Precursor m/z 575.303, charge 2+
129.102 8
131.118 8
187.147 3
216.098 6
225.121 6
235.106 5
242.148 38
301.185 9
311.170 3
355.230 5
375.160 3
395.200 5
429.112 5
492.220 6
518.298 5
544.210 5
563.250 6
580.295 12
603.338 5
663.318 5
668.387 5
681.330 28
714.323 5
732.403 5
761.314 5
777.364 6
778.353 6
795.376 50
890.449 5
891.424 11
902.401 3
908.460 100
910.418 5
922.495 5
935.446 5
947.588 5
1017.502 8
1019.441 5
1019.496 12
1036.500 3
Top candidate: IQINTANYGR [0.50]; or LQINTANYGR [0.50]
The I/L forms fit the peaks equally well.
Measured neutral mass: 1148.591 Da
Peak identities, taking the likeliest candidate:
216.098  NT internal
225.121  b2-NH3
242.148  b2
355.230  b3
395.200  y3
492.220  y4-NH3
563.250  y5-NH3
580.295  y5
663.318  y6-H2O
681.330  y6
777.364  y7-H2O
778.353  y7-NH3
795.376  y7
890.449  y8-H2O
891.424  y8-NH3
908.460  y8
1019.496  y9-NH3
1036.500  y9

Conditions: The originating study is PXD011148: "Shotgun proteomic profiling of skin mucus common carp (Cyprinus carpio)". The sample comes from Cyprinus carpio. Mucus solubilized in urea/thiourea/CHAPS lysis buffer, sonicated; 1D SDS-PAGE, silver staining, in-gel trypsin digestion; nano-LC on a 25 cm PepMap C18 column, TripleTOF 5600+ with IDA library runs and SWATH quantification. Sample details: material: skin mucus; treatment: non-exposed control; group: non-exposed control. Peptides were generated by digestion with trypsin. Analysis was carried out on TripleTOF 5600.